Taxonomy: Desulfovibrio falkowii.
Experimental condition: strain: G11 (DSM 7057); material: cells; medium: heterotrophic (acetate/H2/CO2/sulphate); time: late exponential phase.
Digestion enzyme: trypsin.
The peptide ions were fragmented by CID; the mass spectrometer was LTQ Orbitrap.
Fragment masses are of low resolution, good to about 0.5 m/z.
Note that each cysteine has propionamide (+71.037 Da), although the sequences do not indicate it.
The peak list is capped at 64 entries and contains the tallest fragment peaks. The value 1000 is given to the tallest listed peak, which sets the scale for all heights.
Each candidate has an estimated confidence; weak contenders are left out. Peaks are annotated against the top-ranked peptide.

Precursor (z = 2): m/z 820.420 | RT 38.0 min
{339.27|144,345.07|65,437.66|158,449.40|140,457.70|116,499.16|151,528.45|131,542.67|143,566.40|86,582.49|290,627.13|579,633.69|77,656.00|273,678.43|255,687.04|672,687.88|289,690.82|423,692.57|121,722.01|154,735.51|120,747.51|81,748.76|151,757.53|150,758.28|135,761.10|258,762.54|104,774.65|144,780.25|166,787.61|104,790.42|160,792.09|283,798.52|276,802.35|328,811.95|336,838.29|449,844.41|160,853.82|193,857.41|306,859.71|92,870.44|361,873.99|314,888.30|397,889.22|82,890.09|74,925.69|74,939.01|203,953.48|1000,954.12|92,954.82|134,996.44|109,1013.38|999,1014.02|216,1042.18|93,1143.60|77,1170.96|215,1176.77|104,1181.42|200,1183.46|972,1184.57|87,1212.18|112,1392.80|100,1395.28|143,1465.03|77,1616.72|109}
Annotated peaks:
| m/z | ion |
|---|---|
| 953.48 | b10 |
| 1013.38 | y9 |
| 1183.46 | y11 |
| 687.04 | y6 |
| 627.13 | b7 |
| 838.29 | b9 |
| 802.35 | y7 |
| 687.88 | y6 13C |
| 528.45 | b6 |
| 996.44 | y9-17 |
| 1184.57 | y11 13C |
| 633.69 | b13(2+) |
Possible sequences: {"KGSAIAVPNDPTNEAR": "90%"}
Molecular formula: C68H114N22O25 | Monoisotopic mass: 1638.8325 Da | Explained intensity: 39% | Order taken from the database: K1-I5, P8-N9, P11-N13, E14-R16